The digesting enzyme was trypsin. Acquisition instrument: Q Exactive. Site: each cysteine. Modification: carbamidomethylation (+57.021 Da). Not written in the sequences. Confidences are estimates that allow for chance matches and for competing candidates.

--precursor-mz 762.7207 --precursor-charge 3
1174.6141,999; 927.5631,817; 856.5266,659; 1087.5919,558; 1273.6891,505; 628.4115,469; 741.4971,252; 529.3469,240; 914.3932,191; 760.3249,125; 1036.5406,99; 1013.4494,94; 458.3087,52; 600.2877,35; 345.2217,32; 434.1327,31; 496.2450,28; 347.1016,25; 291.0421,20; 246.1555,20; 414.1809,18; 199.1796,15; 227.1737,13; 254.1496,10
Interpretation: IIEDECPGVVSCADIVALVAR
Estimated probability: 99%
PTMs: only the fixed ones
Formula: C97H164N26O33S2
Precursor error: +0.3 ppm
Matched intensity: 97%
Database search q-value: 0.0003
Order not fixed by the main ion series: E3-E5, P7-G8, A20-R21
Assigned peaks:
mz,ion
199.1796,a2
227.1737,b2
246.1555,y2
254.1496,internal PGV
345.2217,y3
347.1016,internal CAD
414.1809,internal CPGV
434.1327,internal SCAD
458.3087,y4
529.3469,y5
600.2877,b5
628.4115,y6
741.4971,y7
760.3249,b6
856.5266,y8
914.3932,b8
927.5631,y9
1013.4494,b9
1087.5919,y10
1174.6141,y11
1273.6891,y12